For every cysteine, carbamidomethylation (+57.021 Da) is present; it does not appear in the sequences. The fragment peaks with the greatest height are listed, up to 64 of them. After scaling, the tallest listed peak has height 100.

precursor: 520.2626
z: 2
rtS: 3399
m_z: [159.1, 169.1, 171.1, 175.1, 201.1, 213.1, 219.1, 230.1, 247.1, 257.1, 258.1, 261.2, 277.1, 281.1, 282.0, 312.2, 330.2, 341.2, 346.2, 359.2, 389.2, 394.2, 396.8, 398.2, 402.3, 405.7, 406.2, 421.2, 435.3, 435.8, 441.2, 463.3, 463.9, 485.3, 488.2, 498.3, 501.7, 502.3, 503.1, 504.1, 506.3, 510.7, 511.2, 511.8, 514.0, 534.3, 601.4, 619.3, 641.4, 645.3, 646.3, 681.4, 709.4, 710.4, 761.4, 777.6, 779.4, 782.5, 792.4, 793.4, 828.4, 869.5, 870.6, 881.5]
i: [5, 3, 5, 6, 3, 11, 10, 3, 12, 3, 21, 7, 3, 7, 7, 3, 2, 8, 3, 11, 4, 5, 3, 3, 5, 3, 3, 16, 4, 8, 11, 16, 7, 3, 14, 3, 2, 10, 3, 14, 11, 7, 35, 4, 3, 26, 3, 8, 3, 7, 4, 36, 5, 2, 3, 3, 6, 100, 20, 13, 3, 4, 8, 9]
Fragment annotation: y3 (261.2); y4 (421.2); y5 (534.3); y6 (681.4); y7 (782.5); y8 (881.5); y8^2 (441.2); b2 (159.1); b3 (258.1); b4 (359.2); b5 (506.3); b6 (619.3); b7 (779.4); b4-H2O (341.2); b5-H2O (488.2); b6-H2O (601.4); b7-H2O (761.4); a3 (230.1); precursor-H2O^2 (511.2)
First choice: TGVTFICGGK, confident
Mods: only the fixed ones | Source protein: glycerol-3-phosphate dehydrogenase (AB1Y20_021276, A0AB34JLL2) | Location: 457-466 | Protein's organism: Prymnesium parvum | Precursor neutral mass: 1038.511 Da

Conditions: The sample was obtained from Prymnesium parvum. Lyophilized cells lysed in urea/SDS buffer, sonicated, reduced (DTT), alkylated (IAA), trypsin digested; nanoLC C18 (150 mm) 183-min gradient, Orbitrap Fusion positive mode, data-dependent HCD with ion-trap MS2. Sample conditions: strain: 12B1; material: lyophilized cell pellet; extract: tryptic peptides (urea/SDS lysate). Protease: trypsin. Acquired on Orbitrap Fusion with CID. Fragment m/z values are accurate only to about 0.5.